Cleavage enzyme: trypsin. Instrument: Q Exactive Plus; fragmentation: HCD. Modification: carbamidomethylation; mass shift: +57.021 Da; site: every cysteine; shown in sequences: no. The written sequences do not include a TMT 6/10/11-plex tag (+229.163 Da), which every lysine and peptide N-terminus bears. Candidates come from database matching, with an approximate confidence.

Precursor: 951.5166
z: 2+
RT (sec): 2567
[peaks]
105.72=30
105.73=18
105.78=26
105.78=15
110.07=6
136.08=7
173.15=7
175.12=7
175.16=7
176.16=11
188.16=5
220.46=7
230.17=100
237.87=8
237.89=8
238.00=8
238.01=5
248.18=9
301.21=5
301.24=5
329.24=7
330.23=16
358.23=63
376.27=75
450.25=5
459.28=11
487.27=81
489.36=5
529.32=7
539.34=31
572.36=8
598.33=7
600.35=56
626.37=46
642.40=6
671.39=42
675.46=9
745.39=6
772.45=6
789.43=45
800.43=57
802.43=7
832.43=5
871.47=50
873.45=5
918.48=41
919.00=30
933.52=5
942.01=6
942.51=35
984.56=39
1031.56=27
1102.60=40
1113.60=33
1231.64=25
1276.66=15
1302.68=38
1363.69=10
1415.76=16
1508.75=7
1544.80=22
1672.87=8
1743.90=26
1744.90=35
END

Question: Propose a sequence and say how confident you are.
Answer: QELAEAIEYSYK
How sure: almost certain

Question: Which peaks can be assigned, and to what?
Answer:
  136.08 imm. Y
  230.17 cleaved tag
  330.23 a1+
  358.23 b1+
  376.27 y1+
  459.28 a2+
  487.27 b2+
  539.34 y2+
  572.36 a3+
  600.35 b3+
  626.37 y3+
  671.39 b4+
  789.43 y4+
  800.43 b5+
  871.47 b6+
  918.48 y5+
  942.51 precursor-H2O++
  984.56 b7+
  1031.56 y6+
  1102.60 y7+
  1113.60 b8+
  1231.64 y8+
  1276.66 b9+
  1302.68 y9+
  1363.69 b10+
  1415.76 y10+
  1508.75 b11-H2O+
  1544.80 y11+

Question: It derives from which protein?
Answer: MBL fold metallo-hydrolase (DQK91_08175, A0A6P1ZHB3), residues 237 to 248.